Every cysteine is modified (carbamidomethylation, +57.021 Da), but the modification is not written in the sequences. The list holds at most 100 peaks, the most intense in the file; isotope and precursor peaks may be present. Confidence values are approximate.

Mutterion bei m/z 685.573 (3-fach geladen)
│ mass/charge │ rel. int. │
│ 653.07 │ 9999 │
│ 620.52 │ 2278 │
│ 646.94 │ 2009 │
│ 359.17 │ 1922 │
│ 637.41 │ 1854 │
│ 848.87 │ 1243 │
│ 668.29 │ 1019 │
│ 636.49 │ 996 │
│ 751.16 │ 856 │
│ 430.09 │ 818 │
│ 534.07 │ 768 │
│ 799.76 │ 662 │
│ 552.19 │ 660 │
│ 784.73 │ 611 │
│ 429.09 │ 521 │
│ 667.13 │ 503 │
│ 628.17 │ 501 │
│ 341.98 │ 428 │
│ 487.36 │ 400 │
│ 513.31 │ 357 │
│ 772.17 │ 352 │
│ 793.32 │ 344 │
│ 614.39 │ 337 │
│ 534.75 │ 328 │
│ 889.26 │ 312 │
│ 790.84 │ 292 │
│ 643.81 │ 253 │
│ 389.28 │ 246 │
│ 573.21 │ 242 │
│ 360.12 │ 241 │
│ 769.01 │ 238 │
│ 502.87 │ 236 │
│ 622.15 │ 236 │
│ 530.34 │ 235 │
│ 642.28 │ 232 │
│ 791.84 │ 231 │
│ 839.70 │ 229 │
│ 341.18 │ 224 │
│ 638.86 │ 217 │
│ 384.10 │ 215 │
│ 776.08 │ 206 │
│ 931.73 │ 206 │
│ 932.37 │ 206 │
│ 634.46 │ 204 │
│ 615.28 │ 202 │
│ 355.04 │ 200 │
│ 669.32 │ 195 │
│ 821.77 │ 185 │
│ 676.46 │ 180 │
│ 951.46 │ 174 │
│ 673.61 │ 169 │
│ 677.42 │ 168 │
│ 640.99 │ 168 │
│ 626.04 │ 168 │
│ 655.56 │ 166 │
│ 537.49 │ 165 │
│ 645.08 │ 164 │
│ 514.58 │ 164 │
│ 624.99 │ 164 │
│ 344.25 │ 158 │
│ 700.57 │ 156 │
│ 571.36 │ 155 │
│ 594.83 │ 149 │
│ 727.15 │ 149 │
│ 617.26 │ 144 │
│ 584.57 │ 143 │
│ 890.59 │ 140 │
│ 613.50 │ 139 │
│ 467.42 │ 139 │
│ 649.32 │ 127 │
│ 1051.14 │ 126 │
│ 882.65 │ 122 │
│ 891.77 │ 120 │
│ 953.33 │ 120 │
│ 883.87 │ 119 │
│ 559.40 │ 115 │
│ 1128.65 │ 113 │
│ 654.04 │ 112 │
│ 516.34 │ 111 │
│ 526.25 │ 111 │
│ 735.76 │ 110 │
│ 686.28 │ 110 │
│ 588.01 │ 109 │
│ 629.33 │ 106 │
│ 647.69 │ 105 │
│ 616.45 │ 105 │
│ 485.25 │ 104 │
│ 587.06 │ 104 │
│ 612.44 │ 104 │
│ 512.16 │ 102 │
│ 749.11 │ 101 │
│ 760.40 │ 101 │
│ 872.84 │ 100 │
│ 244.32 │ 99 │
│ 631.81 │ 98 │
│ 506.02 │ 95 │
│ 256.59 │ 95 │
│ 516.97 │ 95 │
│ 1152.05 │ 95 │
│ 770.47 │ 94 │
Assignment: SGRQESDEDS[+79.9663]DS[+79.9663]DQPSR
Conf.: very high
Lower-ranked matches: none found
PTMs: phosphorylation on S10 and phosphorylation on S12
Chemical formula: C70H113N25O43P2
Calculated mass: 2053.6899 Da
Bond coverage: 7 of 16
Taxon: Mus musculus
Precursor neutral mass: 2053.697 Da
Order not shown by the fragments: S1-G2, R3-Q4, E5-E8, S10-D11, S12-D13, P15-R17
Matched peaks: y3-H2O 341.18 | y3 359.17 | y3 13C 360.12 | b4 429.09 | y4 487.36 | b9²⁺ 502.87 | y9-H3PO4²⁺ 534.75 | b6-NH3 628.17 | b6-NH3 13C 629.33 | y15³⁺ 637.41 | b11²⁺ 643.81 | prec-H3PO4³⁺ 653.07 | y6-H2O 751.16 | b13²⁺ 784.73 | b14-H3PO4²⁺ 799.76 | b14²⁺ 848.87 | b8 889.26

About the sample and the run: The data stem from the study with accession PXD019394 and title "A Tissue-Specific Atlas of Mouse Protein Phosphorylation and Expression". The sample under study is from Mus musculus. Digest: trypsin. Run on LTQ Orbitrap, fragmented with CID. Fragment m/z values are accurate only to about 0.5.